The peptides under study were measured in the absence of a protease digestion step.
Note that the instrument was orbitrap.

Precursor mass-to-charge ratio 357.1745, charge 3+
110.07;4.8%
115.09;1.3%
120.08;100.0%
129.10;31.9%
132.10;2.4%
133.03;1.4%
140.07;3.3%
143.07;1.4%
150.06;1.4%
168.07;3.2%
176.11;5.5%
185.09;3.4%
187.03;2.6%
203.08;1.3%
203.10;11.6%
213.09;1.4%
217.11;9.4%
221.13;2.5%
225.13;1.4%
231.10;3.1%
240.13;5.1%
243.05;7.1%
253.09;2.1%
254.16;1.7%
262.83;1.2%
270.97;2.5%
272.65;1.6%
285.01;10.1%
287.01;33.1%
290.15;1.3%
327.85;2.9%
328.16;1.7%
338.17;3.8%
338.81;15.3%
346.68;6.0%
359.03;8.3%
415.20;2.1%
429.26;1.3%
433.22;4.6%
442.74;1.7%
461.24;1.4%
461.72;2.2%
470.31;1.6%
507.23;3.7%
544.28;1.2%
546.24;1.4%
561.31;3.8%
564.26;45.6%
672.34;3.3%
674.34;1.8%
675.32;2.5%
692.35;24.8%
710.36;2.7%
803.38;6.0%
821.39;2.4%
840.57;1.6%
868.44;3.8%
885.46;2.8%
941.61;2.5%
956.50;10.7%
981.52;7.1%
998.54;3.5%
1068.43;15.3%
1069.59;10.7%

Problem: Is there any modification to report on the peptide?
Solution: The answer is no.

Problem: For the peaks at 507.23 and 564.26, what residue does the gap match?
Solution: The observed gap, 57.03, agrees with the residue mass of glycine (G), 57.02.

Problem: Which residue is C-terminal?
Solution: M, methionine.

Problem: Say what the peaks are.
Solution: 150.06 = y1 +M, 507.23 = y4 +SRN, 564.26 = y5 +G, 692.35 = y6 +K, 346.68 = y6++, 821.39 = y7 +E, 461.72 = y8++ +T, 546.24 = y5-H2O, 674.34 = y6-H2O, 675.32 = y6-NH3, 338.17 = y6-NH3++, 803.38 = y7-H2O, 221.13 = a2, 203.10 = internal-TE-CO, 213.09 = internal-TE-H2O, 231.10 = internal-TE, 415.20 = internal-GSRN, 429.26 = internal-KGSR, 120.08 = immonium F

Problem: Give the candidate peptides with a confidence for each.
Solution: FTEKGSRNM, very strong

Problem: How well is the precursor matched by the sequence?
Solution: The computed m/z is 357.1747; the error is therefore -0.5 ppm.

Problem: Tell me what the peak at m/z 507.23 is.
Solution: That peak, m/z 507.23, is y4: the last 4 residues (SRNM), charge 1+.

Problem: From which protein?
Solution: Leucine-rich repeat flightless-interacting protein 1 (LRRFIP1, Q32MZ4), residues 92 to 100.

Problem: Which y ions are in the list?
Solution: y1, y4, y5, y6, y7 and y8.